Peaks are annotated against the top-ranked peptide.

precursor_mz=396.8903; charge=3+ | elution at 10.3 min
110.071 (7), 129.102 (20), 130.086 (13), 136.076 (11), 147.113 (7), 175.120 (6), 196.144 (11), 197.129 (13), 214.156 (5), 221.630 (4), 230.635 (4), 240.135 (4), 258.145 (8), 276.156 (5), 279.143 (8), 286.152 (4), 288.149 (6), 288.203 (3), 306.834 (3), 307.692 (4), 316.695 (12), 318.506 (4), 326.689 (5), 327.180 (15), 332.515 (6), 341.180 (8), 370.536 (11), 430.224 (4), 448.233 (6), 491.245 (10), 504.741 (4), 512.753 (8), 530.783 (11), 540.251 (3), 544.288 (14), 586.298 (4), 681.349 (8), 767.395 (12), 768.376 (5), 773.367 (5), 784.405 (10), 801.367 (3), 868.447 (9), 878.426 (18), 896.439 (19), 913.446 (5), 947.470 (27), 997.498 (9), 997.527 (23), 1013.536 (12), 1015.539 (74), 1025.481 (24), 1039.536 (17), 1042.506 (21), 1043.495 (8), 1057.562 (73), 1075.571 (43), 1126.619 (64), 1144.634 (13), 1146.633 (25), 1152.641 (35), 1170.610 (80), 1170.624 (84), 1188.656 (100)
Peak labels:
* 288.203 = y2+
* 316.695 = y5++
* 286.152 = b2+
* 221.630 = b3++
* 279.143 = b4++
* 1057.562 = b8+
* 307.692 = y5-H2O++
* 540.251 = b4-NH3+
* 1188.656 = precursor+
Plausible peptides:
  RERDTSRRL: 99%
Mods: none
Formula: C46H85N21O16
Monoisotopic mass: 1187.6483 Da
Precursor mass error: +0.6 ppm
Matched intensity: 19%
Protein match: Prelamin-A/C (LMNA, P02545)
Location: 329-337
Order not shown by the fragments: R1-E2, T5-R7

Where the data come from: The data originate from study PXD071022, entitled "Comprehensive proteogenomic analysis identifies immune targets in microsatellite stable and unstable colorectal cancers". The origin of the sample is Homo sapiens. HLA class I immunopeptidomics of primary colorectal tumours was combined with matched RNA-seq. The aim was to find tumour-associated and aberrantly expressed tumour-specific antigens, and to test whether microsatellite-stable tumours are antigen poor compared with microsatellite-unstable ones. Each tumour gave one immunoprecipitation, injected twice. Sample conditions: material: primary tumor tissue (large intestine); clinical group: colorectal adenocarcinoma; extract: HLA class I peptides (W6/32 immunoprecipitation). Which protease was used? None; the peptides were measured undigested. The spectra were recorded on Orbitrap Ascend.